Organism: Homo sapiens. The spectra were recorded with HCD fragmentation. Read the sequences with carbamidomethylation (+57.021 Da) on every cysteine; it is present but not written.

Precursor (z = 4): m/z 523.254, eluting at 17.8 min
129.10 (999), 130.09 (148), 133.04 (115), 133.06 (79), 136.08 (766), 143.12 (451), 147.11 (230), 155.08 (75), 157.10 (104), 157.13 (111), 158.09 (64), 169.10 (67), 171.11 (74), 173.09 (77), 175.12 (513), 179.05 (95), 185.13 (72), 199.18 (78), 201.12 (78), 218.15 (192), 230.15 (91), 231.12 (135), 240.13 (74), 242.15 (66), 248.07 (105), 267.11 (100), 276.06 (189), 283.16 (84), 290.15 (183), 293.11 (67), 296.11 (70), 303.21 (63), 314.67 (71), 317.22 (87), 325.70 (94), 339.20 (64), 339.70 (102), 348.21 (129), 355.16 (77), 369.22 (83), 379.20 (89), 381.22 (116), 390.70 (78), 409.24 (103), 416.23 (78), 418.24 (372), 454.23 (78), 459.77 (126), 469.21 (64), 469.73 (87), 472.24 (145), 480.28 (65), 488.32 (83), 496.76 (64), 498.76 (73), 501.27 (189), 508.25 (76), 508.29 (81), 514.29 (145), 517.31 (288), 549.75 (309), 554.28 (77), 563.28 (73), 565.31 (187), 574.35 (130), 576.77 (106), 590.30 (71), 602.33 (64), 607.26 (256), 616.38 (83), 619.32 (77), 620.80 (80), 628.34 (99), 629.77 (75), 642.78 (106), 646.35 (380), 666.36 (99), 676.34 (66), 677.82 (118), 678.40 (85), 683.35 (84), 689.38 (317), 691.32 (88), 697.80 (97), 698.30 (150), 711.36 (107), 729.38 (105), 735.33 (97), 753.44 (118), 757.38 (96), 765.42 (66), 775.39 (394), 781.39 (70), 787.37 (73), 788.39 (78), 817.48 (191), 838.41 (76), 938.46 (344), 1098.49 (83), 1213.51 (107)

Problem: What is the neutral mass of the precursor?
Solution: By the relation M = (m/z − 1.00728) × 4, M is 2088.987 Da.

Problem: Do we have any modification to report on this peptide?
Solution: Yes. To report: deamidation on N9.

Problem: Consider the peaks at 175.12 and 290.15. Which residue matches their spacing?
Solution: Difference 115.03, in line with aspartate (D) (residue mass 115.03).

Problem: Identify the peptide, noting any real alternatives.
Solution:
1. GIKHELQAN(deam)CYEEVKDR | near certain

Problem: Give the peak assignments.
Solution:
* 133.04 = C(cam) immonium
* 136.08 = Y immonium
* 143.12 = a2
* 158.09 = y1-NH3
* 171.11 = b2
* 175.12 = y1
* 242.15 = internal LQ
* 248.07 = internal N(deam)C-CO
* 267.11 = internal HE
* 276.06 = internal N(deam)C
* 283.16 = b5++
* 290.15 = y2
* 293.11 = internal YE
* 314.67 = y5-H2O++
* 339.70 = b6++
* 379.20 = y6-H2O++
* 418.24 = y3
* 469.73 = y7++
* 472.24 = internal EVKD
* 496.76 = b9++
* 508.25 = internal HELQ
* 508.29 = internal IKHE
* 517.31 = y4
* 549.75 = y8++
* 565.31 = b5
* 576.77 = b10++
* 607.26 = y9++
* 628.34 = y5-H2O
* 642.78 = y10++
* 646.35 = y5
* 678.40 = b6
* 697.80 = y11-H2O++
* 698.30 = y11-NH3++
* 757.38 = y6-H2O
* 775.39 = y6
* 938.46 = y7
* 1098.49 = y8
* 1213.51 = y9

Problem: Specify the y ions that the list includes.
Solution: y1, y2, y3, y4, y5, y6, y7, y8, y9 and y10.

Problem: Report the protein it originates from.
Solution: Cofilin-1 (CFL1, P23528), residues 130 to 146.

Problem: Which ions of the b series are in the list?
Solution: b2, b5, b6, b9 and b10.

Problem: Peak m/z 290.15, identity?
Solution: The peak at m/z 290.15 is y2: the last 2 residues (DR), charge 1+.